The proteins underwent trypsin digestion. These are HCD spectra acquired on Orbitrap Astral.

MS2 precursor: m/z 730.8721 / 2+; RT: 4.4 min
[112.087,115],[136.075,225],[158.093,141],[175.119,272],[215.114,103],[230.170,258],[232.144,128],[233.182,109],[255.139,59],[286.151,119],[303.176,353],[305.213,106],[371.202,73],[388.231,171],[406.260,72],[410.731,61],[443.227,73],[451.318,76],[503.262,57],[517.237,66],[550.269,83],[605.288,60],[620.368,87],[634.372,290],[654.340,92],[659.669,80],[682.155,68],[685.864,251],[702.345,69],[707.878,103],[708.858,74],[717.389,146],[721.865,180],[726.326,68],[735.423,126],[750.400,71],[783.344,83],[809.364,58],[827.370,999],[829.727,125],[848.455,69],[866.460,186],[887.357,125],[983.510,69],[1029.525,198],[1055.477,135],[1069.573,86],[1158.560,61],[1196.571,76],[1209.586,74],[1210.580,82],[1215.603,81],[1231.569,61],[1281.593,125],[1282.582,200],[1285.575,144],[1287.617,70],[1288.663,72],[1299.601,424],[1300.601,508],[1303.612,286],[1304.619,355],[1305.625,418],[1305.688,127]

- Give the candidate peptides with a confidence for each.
  * [TMTpro]-TLDTMYEAGR, near certain

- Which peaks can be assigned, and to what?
  - immonium R-NH3, 112.087
- immonium Y, 136.075
- y1-NH3, 158.093
- y1, 175.119
- y2-NH3, 215.114
- y2, 232.144
- y3-NH3, 286.151
- y3, 303.176
- cleaved tag, 305.213
- b1, 406.260
- b3, 634.372
- parent-H2O++, 721.865
- y6, 726.326
- b4, 735.423
- y7-H2O, 809.364
- y7, 827.370
- b5-H2O, 848.455
- b5, 866.460
- b6, 1029.525
- y9, 1055.477
- b7, 1158.560

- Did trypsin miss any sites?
  No site was missed.

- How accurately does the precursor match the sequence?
  Error -0.4 ppm vs. calculated m/z 730.8724.

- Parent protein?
  Transmembrane channel-like protein 6 (TMC6, Q7Z403), residues 686 to 695.